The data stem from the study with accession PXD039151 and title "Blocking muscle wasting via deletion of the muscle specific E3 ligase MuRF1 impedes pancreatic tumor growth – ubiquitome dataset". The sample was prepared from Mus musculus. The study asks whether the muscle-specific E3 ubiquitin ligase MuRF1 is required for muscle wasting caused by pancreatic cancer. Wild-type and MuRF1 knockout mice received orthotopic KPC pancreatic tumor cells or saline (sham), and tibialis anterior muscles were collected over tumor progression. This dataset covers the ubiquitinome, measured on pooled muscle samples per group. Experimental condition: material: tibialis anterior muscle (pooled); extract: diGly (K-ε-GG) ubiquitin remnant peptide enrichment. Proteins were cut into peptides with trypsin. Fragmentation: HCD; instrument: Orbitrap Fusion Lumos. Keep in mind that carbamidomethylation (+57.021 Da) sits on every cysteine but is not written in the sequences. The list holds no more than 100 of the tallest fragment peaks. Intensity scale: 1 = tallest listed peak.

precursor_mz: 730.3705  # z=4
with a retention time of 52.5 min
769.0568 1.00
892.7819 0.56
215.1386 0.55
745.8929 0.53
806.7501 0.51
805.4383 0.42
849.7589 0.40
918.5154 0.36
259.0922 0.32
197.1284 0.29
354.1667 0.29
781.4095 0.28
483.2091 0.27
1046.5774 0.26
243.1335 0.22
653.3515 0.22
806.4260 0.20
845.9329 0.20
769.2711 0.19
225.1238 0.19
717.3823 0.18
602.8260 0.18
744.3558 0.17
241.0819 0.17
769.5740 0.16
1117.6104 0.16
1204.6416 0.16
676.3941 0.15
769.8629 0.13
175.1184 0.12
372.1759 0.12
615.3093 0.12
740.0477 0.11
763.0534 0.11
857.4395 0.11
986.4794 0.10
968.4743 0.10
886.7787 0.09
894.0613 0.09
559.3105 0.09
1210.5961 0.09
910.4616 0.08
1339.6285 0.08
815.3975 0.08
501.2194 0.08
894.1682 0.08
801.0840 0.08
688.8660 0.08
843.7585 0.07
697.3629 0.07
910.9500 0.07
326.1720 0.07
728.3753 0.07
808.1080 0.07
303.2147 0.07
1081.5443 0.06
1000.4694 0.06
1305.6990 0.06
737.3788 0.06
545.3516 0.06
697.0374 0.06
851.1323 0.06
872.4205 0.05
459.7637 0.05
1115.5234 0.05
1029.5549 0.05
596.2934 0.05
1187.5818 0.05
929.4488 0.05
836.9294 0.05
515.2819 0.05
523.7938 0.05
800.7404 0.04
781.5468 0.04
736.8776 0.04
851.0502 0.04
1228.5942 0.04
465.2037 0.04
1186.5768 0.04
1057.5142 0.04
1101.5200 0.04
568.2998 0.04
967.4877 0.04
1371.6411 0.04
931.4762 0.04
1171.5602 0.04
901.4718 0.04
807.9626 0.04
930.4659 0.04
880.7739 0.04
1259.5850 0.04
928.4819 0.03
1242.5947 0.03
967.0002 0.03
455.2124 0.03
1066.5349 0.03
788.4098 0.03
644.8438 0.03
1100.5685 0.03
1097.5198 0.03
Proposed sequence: ELEEISERLEEAGGATSAQIEMNKKR (confidence 99%)
Elemental formula: C120H204N36O46S; Calculated monoisotopic mass: 2917.4451 Da; Error: +2.7 ppm; Bonds covered: 24 of 25; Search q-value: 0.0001; Observed mass: 2917.453 Da; Order not fixed by the main ion series: N23-K24
Interpreted peaks:
769.0568 y21+++
892.7819 y24+++
215.1386 a2
745.8929 y14++
806.7501 y22+++
805.4383 y6
849.7589 y23+++
918.5154 y7
259.0922 internal-EE
354.1667 b3-H2O
781.4095 y15++
483.2091 b4-H2O
1046.5774 y8
243.1335 b2
653.3515 y11++
845.9329 y16++
225.1238 b2-H2O
717.3823 y13++
602.8260 y10++
241.0819 internal-EE-H2O
1117.6104 y9
1204.6416 y10
676.3941 y5
175.1184 y1
372.1759 b3
740.0477 y20+++
986.4794 b8
968.4743 b8-H2O
559.3105 y9++
1210.5961 b10-H2O
910.4616 y17++
1339.6285 b11-H2O
501.2194 b4
688.8660 y12++
303.2147 y2
1081.5443 b9-H2O
1305.6990 y11
737.3788 y14-NH3++
545.3516 y4
697.0374 y19+++
459.7637 y7++
1029.5549 y8-NH3
596.2934 b5-H2O
836.9294 y16-H2O++
515.2819 y8-NH3++
523.7938 y8++
736.8776 y14-H2O++
1228.5942 b10
1057.5142 b20++
930.4659 y25+++
967.0002 y18++
788.4098 y6-NH3
644.8438 y11-NH3++